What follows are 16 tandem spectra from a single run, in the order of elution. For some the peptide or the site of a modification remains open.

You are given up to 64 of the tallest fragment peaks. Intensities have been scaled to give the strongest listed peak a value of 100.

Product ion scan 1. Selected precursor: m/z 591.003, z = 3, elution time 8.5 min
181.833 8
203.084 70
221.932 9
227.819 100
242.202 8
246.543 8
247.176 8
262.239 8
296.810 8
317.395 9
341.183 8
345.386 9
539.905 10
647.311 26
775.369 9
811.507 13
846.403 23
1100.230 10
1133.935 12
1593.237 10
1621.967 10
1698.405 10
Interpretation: AKAVKEALIAQGVNSDR as its M+1 isotope
Certainty: 0.90
Not ruled out: -
Calculated mass: 1768.9795 Da
Backbone bonds with an ion: 4 of 16
Assigned peaks: y6 647.311, y8 846.403, b8 811.507, y7 775.369

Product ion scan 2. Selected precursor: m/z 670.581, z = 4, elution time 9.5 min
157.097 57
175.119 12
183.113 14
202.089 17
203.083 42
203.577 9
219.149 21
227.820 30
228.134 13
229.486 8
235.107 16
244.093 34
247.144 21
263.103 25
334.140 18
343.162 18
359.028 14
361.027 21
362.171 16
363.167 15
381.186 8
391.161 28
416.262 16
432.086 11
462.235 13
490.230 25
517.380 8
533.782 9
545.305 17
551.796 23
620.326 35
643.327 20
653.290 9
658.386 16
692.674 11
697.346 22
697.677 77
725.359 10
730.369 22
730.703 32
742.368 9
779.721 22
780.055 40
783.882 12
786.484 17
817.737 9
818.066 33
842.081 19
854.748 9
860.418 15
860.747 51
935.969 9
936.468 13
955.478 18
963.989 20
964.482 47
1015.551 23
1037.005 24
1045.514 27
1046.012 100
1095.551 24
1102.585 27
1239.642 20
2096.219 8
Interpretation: VGADFVYGGTKTEN[+0.9840]HSGGDKLEAVAR
Certainty: 0.95
Not ruled out: -
Calculated mass: 2678.2936 Da
Backbone bonds with an ion: 18 of 25
Assigned peaks: y20++ 1046.012, y20+++ 697.677, b2 157.097, y25+++ 860.747, y19++ 964.482, y22+++ iso1 780.055, y12++ 620.326, internal GAD 244.093, y23+++ 818.066, y21+++ 730.703, internal GADF 391.161, y11 1102.585, internal DF 263.103, b5 490.230, b11 1095.551, y20-H2O++ 1037.005, y11++ 551.796, y10 1015.551, y22+++ 779.721, internal FV 247.144, internal FV-CO 219.149, y12 1239.642, y19+++ 643.327, y19-H2O++ 955.478, b4 343.162, internal ADF 334.140, y7 786.484, y5 545.305, y4 416.262, internal DFV 362.171, y6 658.386, internal DF-CO 235.107, y18++ iso1 936.468, b3 228.134, a5 462.235, y15-H2O++ 783.882, y1 175.119, y18++ 935.969, y14++ 742.368

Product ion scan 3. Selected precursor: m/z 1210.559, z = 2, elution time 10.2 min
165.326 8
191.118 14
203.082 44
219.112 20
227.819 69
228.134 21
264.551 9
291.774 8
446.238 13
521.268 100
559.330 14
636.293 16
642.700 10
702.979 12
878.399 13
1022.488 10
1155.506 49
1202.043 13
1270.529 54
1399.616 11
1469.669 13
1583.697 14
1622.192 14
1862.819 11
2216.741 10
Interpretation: AFVQLDYNAKDGGYGANN[+0.9840]GSTTR
Certainty: 0.99
Not ruled out: -
Calculated mass: 2419.1040 Da
Backbone bonds with an ion: 11 of 22
Assigned peaks: y5 521.268, y13 1270.529, y12 1155.506, internal VQ 228.134, b2 219.112, y6 636.293, b5 559.330, a2 191.118, y16 1583.697, parent-NH3++ 1202.043, y9 878.399, b4 446.238, y15 1469.669, b9 1022.488

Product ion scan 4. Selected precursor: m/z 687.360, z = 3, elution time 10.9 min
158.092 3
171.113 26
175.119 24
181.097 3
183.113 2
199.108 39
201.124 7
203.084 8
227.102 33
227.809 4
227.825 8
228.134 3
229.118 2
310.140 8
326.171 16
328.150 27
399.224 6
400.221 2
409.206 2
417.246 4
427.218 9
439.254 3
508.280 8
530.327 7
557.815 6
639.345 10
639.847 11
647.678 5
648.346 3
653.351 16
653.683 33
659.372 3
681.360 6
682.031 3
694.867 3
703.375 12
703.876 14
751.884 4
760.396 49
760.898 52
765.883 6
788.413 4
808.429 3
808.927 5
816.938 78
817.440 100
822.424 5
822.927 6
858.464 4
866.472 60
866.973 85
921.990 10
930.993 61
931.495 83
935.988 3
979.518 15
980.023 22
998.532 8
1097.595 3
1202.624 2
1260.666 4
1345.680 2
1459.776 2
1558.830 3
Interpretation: TPEVLN[+0.9840]QYVAREEIIER
Certainty: 0.55
Not ruled out: TPEVLNQYVAREEIIER as its M+1 isotope (0.40)
Assigned peaks, taking the likeliest candidate: y13++ 817.440, y14++ 866.973, y15++ 931.495, b2 199.108, internal PE 227.102, b3 328.150, a2 171.113, y1 175.119, y16++ 980.023, internal PEV 326.171, y11++ iso1 703.876, y11++ 703.375, y10++ iso1 639.847, y10++ 639.345, b4 427.218, b3-H2O 310.140, y8-NH3 998.532, y8++ 508.280, y4 530.327, internal EV-CO 201.124, b13++ 765.883, b14++ iso1 822.927, y9++ 557.815, parent-H2O+++ 681.360, a4 399.224, y13-H2O++ iso1 808.927, b14++ 822.424, y6 788.413, y12-H2O++ 751.884, y10-NH3 1260.666, y3 417.246, b2-H2O 181.097, y13-H2O++ 808.429, y9-NH3 1097.595, y1-NH3 158.092, y5 659.372, internal PEVL 439.254, y11-NH3++ 694.867, y3-NH3 400.221, internal EV 229.118, b4-H2O 409.206

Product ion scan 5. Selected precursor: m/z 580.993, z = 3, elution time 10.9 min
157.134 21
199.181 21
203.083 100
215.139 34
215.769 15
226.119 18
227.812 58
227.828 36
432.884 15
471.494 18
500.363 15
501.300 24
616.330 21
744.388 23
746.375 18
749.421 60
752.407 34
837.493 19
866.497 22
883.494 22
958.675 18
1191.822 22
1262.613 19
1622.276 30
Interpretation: ELNTRVGILQDISGPK as its M+1 isotope
Certainty: 0.90
Not ruled out: -
Calculated mass: 1738.9577 Da
Backbone bonds with an ion: 5 of 15
Assigned peaks: y14++ 749.421, b7-H2O 752.407, a2 215.139, y5 501.300, y7 744.388, b8 883.494, y6 616.330

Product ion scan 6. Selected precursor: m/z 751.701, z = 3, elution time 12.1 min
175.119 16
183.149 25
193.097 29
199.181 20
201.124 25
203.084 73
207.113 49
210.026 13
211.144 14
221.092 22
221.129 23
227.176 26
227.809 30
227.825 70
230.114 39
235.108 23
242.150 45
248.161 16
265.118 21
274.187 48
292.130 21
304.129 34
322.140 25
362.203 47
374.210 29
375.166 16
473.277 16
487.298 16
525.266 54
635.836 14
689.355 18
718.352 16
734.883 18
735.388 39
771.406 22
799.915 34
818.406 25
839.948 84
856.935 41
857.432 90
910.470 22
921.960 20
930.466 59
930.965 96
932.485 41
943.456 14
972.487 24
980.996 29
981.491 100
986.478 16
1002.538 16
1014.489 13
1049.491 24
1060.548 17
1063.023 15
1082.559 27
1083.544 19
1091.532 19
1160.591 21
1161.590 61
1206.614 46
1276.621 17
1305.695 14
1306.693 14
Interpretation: AGYTFN[+0.9840]ETVRVGADFVYGGTK
Certainty: 0.90
Not ruled out: AGYTFNETVRVGADFVYGGTK as its M+1 isotope (0.05)
A deamidated peptide is hard to tell from a heavier isotope of the unmodified one.
Calculated mass: 2252.0750 Da
Backbone bonds with an ion: 12 of 20
Assigned peaks, taking the likeliest candidate: y18++ 981.491, y17++ 930.965, y16++ 857.432, y5 525.266, y4 362.203, y14++ 735.388, internal GYT-H2O 304.129, y15++ 799.915, internal GYT 322.140, y18-H2O++ 972.487, y7 771.406, b3 292.130, y17-H2O++ 921.960, y20++ 1091.532, y2 248.161, b4-H2O 375.166, y19++ 1063.023, y10 1014.489

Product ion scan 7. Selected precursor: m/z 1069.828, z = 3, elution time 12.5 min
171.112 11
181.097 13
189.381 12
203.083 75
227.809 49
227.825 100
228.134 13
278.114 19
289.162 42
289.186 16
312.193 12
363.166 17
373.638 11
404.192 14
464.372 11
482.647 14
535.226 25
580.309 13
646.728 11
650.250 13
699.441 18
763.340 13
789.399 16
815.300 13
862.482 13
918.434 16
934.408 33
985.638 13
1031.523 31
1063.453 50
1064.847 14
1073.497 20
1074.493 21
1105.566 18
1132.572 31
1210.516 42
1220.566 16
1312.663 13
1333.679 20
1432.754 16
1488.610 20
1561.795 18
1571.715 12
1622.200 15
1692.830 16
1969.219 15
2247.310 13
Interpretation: ADNNVKFEITPTLNYNYFEGNLDMDNR
Certainty: 0.90
Not ruled out: -
Calculated mass: 3206.4615 Da
Backbone bonds with an ion: 12 of 26
Assigned peaks: y9 1063.453, y10 1210.516, y2 289.162, y8 934.408, b9 1031.523, b10 1132.572, y4 535.226, b7 789.399, b8 918.434, y3 404.192, y6 763.340, b12-H2O 1312.663, y5 650.250, internal ITP 312.193

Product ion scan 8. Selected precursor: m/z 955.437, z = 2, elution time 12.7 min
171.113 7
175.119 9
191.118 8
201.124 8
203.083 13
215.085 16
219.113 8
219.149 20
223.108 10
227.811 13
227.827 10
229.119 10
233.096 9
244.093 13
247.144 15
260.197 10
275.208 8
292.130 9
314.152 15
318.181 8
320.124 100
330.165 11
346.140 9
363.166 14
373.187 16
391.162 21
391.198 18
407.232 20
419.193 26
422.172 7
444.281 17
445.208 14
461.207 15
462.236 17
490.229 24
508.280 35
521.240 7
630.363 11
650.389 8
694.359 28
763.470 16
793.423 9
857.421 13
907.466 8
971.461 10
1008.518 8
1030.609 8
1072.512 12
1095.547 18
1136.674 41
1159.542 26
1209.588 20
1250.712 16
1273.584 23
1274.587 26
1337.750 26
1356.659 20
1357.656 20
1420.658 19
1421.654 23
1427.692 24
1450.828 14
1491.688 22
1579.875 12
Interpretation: GDFVAFNSTNYWTM[+15.9949]IK
Certainty: 0.99
Not ruled out: -
Calculated mass: 1908.8716 Da
Backbone bonds with an ion: 12 of 15
Assigned peaks: b3 320.124, y4 508.280, y5 694.359, b4 419.193, y9 1159.542, y10 iso1 1274.587, y12-CH4SO 1427.692, b5 490.229, y11 iso1 1421.654, y10 1273.584, y12 1491.688, y11-CH4SO iso1 1357.656, y10-CH4SO 1209.588, y11-CH4SO 1356.659, y3 407.232, y11 1420.658, a4 391.198, y9-CH4SO 1095.547, y4-CH4SO 444.281, a5 462.236, y6 857.421, y8 1072.512, y5-CH4SO 630.363, y7 971.461, y2 260.197, a3 292.130, y6-CH4SO 793.423, internal FVA 318.181, y8-CH4SO 1008.518, y7-CH4SO 907.466

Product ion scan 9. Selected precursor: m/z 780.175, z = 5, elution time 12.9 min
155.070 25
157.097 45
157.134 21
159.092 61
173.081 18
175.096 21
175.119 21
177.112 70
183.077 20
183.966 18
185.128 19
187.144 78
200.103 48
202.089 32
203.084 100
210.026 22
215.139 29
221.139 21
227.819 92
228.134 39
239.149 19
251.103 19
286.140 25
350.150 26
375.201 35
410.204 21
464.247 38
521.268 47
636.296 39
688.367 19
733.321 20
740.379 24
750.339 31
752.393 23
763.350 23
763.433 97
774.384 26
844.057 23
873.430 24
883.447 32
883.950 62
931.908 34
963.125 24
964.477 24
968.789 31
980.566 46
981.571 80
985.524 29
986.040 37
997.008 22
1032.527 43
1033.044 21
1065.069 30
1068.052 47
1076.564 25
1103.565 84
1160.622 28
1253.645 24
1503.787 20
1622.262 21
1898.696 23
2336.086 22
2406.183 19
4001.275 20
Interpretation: AQLNFSGAIADNFKAFVQLDYNAKDGGYGANN[+0.9840]GSTTR
Certainty: 0.60
Not ruled out: -
Assigned peaks: b2 200.103, y5 521.268, y6 636.296, y4 464.247, y7 750.339, y1 175.119, b4-NH3 410.204, b2-NH3 183.077

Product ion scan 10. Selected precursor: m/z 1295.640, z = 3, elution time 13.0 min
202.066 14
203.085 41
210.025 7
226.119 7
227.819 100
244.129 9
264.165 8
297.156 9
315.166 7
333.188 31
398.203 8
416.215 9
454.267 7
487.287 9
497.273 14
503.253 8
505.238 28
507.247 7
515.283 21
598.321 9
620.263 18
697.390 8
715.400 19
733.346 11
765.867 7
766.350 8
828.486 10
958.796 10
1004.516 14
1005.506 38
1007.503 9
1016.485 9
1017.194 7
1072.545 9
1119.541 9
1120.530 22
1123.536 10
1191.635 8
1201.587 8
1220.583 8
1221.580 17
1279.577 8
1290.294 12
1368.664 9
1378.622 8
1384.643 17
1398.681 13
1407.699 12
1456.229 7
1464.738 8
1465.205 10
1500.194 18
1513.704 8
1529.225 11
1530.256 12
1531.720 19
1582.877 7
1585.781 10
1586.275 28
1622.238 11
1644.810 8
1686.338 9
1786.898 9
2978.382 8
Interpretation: DKATVTVIEDQGNLGSLLAGEEIFYTNGSKLN[+0.9840]GDTGR as its M+1 isotope
Certainty: 0.90
Not ruled out: -
Calculated mass: 3882.9123 Da
Backbone bonds with an ion: 15 of 36
Assigned peaks: y10 1005.506, y3 333.188, y5 505.238, b5 515.283, b7 715.400, y6 620.263, y12 iso1 1221.580, b5-H2O 497.273, y7 733.346, b8 828.486, y11 1119.541, a5 487.287, b3-H2O 297.156, b4 416.215, b2 244.129, b6-H2O 598.321, b10 1072.545, y10++ 503.253, b7-H2O 697.390, b4-H2O 398.203, y14-NH3 1513.704, y12 1220.583, b3 315.166, b2-H2O 226.119, y14++ 765.867

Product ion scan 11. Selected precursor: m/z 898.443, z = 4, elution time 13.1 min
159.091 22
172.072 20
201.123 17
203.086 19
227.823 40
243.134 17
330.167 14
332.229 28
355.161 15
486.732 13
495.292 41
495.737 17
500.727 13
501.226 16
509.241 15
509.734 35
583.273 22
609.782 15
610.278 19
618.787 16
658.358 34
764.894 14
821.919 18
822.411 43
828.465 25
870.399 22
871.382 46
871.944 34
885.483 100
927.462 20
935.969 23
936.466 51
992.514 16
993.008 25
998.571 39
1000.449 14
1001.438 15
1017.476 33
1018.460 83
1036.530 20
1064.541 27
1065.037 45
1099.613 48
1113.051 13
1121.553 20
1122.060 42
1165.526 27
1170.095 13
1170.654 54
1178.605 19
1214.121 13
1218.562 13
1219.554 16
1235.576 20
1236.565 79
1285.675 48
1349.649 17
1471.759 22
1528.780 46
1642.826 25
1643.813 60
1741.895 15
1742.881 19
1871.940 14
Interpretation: KDLGN[+0.9840]GNGNFFALNGSIEVNGWDATLGGLYYGKK
Certainty: 0.40
Not ruled out: KDLGNGN[+0.9840]GNFFALNGSIEVNGWDATLGGLYYGKK (0.40); KDLGNGNGN[+0.9840]FFALNGSIEVNGWDATLGGLYYGKK (0.10)
The site of the modification is ambiguous.
Assigned peaks, taking the likeliest candidate: y8 885.483, b10 1018.460, b12 1236.565, y11 1170.654, y12 1285.675, y10 1099.613, b9 871.382, y14 1528.780, y20++ iso1 1065.037, y21++ iso1 1122.060, y4 495.292, y9 998.571, b10++ 509.734, y5 658.358, y3 332.229, y20++ 1064.541, b11 1165.526, y18++ iso1 993.008, y15 1642.826, y7 828.465, y17++ 935.969, y13 1471.759, imm W 159.091, b11++ 583.273, y17-NH3++ 927.462, y21++ 1121.553, internal GN 172.072, b12-NH3++ 610.278, y15++ 821.919, b13 1349.649, internal SI 201.123, internal IE 243.134, b12++ 618.787, b10-NH3++ 501.226, y18++ 992.514, b10-NH3 1001.438, b12-H2O++ 609.782, y16 1741.895, y14++ 764.894, internal SIE 330.167, b10-H2O 1000.449, b12-H2O 1218.562, y21-NH3++ 1113.051, b10-H2O++ 500.727

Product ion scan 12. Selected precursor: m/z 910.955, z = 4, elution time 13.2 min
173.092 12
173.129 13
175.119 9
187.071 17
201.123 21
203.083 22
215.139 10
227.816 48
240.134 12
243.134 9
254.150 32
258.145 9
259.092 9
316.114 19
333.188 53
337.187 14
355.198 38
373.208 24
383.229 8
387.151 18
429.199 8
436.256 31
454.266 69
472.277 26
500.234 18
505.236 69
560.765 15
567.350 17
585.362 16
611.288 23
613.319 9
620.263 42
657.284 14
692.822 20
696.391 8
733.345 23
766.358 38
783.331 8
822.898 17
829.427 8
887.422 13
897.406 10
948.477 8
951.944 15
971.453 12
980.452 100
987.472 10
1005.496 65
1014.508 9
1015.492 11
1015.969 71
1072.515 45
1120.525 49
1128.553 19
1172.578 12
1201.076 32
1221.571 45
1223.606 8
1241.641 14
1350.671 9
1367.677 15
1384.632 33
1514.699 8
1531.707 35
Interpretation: ATVTVIEDQGNLGSLLAGEEIFYTNGSKLN[+0.9840]GDTGR
Certainty: 0.90
Not ruled out: -
Calculated mass: 3639.7904 Da
Backbone bonds with an ion: 15 of 34
Assigned peaks: b5-H2O 454.266, y5 505.236, y10 1005.496, y3 333.188, y6 620.263, b4-H2O 355.198, b3-H2O 254.150, b5 472.277, b4 373.208, y7 733.345, internal TV 201.123, internal GEE 316.114, b11 1128.553, internal AGEE 387.151, b6-H2O 567.350, internal GE 187.071, b6 585.362, b14-H2O 1367.677, b12 1241.641, internal TV-CO 173.129, internal LGS-H2O 240.134, b2 173.092, y18-NH3++ 971.453, internal IE-CO 215.139, b10 1014.508, internal EE 259.092, y1 175.119, internal LGS 258.145, internal IE 243.134, b7-H2O 696.391, internal GEEI 429.199, y9 948.477, b8 829.427

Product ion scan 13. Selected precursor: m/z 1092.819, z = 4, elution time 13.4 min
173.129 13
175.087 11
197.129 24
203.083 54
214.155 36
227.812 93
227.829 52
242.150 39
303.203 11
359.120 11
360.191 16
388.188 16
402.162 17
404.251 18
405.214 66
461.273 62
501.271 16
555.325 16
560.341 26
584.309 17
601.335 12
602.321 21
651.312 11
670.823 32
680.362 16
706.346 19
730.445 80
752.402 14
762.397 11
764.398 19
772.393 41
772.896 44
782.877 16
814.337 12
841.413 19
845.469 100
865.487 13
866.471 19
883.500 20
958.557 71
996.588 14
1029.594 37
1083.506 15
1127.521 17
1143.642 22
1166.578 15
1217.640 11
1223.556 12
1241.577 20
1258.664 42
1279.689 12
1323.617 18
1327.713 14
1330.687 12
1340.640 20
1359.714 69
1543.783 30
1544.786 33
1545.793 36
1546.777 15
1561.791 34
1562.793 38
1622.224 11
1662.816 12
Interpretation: QLYLTYTNEDVATSVIAGRQQLNTIWSDNTIDGLVGTGIK
Certainty: 0.20
Not ruled out: QLYLTYTDENVATSVILGKQQLNTIWTDN[+0.9840]AIDGLVGTGIK as its M+1 isotope (0.15); QLYLTYTDENVATSVILGKQQLN[+0.9840]TIWTDNAIDGLVGTGIK as its M+1 isotope (0.10)
Assigned peaks, taking the likeliest candidate: b3 405.214, b2 242.150, a2 214.155, b5-NH3 602.321, b11 1340.640, b10 1241.577, b6-H2O 764.398, b11-NH3 1323.617, b3-NH3 388.188, b4-NH3 501.271, b10-H2O 1223.556, b5-H2O 601.335

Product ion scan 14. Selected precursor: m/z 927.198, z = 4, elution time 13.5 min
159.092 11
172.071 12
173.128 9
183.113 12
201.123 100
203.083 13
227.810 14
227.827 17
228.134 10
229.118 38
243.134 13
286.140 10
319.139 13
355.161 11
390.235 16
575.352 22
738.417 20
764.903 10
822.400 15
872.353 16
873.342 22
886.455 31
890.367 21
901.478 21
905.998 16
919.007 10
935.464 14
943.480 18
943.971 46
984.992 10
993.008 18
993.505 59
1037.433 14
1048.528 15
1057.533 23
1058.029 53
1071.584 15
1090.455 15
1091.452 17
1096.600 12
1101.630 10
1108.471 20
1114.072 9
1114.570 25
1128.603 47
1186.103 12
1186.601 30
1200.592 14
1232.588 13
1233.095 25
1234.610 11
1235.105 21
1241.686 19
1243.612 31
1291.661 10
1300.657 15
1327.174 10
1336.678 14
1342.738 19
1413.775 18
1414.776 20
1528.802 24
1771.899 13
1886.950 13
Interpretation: DLGN[+0.9840]GNGNFFALNGSIEVNGWDATLGGLYYGKKDK
Certainty: 0.45
Not ruled out: DLGNGN[+0.9840]GNFFALNGSIEVNGWDATLGGLYYGKKDK (0.45); DLGNGNGN[+0.9840]FFALNGSIEVNGWDATLGGLYYGKKDK (0.05)
The site of the modification is ambiguous.
Assigned peaks, taking the likeliest candidate: a2 201.123, y19++ iso1 1058.029, y10 1128.603, b2 229.118, y16++ 886.455, y22++ iso1 1186.601, y14 1528.802, y19++ 1057.533, y5 575.352, b9-NH3 873.342, y7 901.478, y23-NH3++ iso1 1235.105, b9 890.367, y13 iso1 1414.776, y6 738.417, b11 1108.471, y12 1342.738, y11 1241.686, y18++ 993.008, y13 1413.775, y17++ 943.480, b11-NH3 1091.452, b9-H2O 872.353, y3 390.235, b11-H2O 1090.455, y19-H2O++ 1048.528, y9 1071.584, b10 1037.433, y16 1771.899, internal GNF 319.139, internal IE 243.134, internal GN 172.071, y22++ 1186.103, imm W 159.092, y23-NH3++ 1234.610, internal LN 228.134, b3 286.140, y14++ 764.903, y20++ 1114.072

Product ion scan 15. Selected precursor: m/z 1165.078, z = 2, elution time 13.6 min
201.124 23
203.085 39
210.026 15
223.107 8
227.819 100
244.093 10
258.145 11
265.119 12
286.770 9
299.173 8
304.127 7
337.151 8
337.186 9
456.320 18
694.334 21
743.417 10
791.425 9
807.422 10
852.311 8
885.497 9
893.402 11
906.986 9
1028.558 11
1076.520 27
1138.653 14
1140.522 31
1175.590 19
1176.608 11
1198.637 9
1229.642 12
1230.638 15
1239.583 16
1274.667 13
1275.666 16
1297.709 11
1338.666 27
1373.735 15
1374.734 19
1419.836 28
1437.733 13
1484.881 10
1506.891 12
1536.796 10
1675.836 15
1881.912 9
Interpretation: VASYNGAEVVVVSMDLPFAM[+15.9949]GR as its M+1 isotope
Certainty: 0.80
Not ruled out: VASYN[+0.9840]GAEVVVVSMDLPFAM[+15.9949]GR (0.10)
A deamidated peptide is hard to tell from a heavier isotope of the unmodified one.
Assigned peaks, taking the likeliest candidate: y10 1140.522, y10-CH4SO 1076.520, y12 1338.666, y6 694.334, y11-CH4SO 1175.590, y13-CH4SO iso1 1374.734, y11 1239.583, b13 1275.666, y13-CH4SO 1373.735, y13 1437.733, y12-CH4SO 1274.667, b3 258.145, y7 807.422, y14 1536.796

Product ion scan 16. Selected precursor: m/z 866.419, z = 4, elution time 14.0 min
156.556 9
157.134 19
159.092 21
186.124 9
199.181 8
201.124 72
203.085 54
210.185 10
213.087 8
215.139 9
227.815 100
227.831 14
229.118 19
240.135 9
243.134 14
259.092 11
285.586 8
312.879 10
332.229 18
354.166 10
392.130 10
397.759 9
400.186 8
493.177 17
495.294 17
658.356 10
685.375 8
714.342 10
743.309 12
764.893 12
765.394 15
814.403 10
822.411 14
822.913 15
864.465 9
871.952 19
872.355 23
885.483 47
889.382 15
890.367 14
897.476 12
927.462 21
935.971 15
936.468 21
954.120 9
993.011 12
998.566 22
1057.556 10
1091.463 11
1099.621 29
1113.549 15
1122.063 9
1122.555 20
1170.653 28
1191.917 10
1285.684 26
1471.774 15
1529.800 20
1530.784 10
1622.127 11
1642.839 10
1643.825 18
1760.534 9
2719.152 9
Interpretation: DLGNGNGNFFALNGSIEVN[+0.9840]GWDATLGGLYYGKK
Certainty: 0.95
Not ruled out: -
Calculated mass: 3461.6528 Da
Backbone bonds with an ion: 18 of 32
Assigned peaks: a2 201.124, y8 885.483, y10 1099.621, y11 1170.653, y12 1285.684, b9-NH3 872.355, y9 998.566, y17++ 936.468, imm W 159.092, y17-H2O++ 927.462, y21++ iso1 1122.555, b2 229.118, y16++ 871.952, y3 332.229, y15 1643.825, y4 495.294, y15++ iso1 822.913, y21-NH3++ 1113.549, b9 889.382, y14++ iso1 765.394, y13 1471.774, internal IE 243.134, y15++ 822.411, y14++ 764.893, y18++ 993.011, y5 658.356, internal GK 186.124, y21++ 1122.063, internal TL 215.139, b4 400.186

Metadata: The sample was taken from Campylobacter jejuni. Bacterial colonies isolated from retail chicken meat, screened with a chromogenic hippuricase assay for Campylobacter jejuni, were analysed by shotgun proteomics to verify species identity. Isolates with both positive and negative enzymatic results were included. Recorded for this sample: material: bacterial colonies isolated from retail chicken meat; medium: selective agar, microaerobic, 37 °C; extract: whole-cell lysate, in-gel trypsin digest. The protein sample was treated with trypsin for digestion. The spectra were recorded on Orbitrap Exploris 240.